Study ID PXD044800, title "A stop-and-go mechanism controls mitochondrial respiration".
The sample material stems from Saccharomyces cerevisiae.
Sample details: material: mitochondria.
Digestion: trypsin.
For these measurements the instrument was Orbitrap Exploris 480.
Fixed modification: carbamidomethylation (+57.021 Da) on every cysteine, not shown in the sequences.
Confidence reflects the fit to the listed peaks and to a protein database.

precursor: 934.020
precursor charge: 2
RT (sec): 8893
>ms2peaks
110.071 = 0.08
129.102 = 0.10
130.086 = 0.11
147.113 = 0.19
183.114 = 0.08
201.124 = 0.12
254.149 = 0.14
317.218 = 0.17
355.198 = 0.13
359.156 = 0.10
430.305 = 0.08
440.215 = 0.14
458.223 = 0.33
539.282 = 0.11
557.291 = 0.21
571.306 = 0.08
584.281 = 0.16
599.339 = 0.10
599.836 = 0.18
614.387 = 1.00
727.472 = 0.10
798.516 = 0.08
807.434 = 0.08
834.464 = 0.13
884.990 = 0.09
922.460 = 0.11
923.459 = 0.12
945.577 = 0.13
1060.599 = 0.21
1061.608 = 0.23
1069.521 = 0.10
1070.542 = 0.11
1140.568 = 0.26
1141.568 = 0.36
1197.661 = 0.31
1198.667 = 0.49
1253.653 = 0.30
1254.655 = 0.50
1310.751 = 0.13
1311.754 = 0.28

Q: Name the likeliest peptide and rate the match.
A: VTAADVIHDFAIPSLGIK - 99%

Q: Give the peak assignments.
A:
m/z 147.113: y1
m/z 317.218: y3
m/z 430.305: y4
m/z 614.387: y6
m/z 727.472: y7
m/z 798.516: y8
m/z 945.577: y9
m/z 1060.599: y10
m/z 1197.661: y11
m/z 599.339: y11++
m/z 1310.751: y12
m/z 201.124: b2
m/z 458.223: b5
m/z 557.291: b6
m/z 807.434: b8
m/z 922.460: b9
m/z 1069.521: b10
m/z 1140.568: b11
m/z 1253.653: b12
m/z 129.102: y1-H2O
m/z 130.086: y1-NH3
m/z 183.114: b2-H2O
m/z 254.149: b3-H2O
m/z 440.215: b5-H2O
m/z 539.282: b6-H2O
m/z 355.198: int. PSLG
m/z 359.156: int. TAAD
m/z 110.071: immonium H
m/z 923.459: b9 isotope
m/z 1061.608: y10 isotope
m/z 1141.568: b11 isotope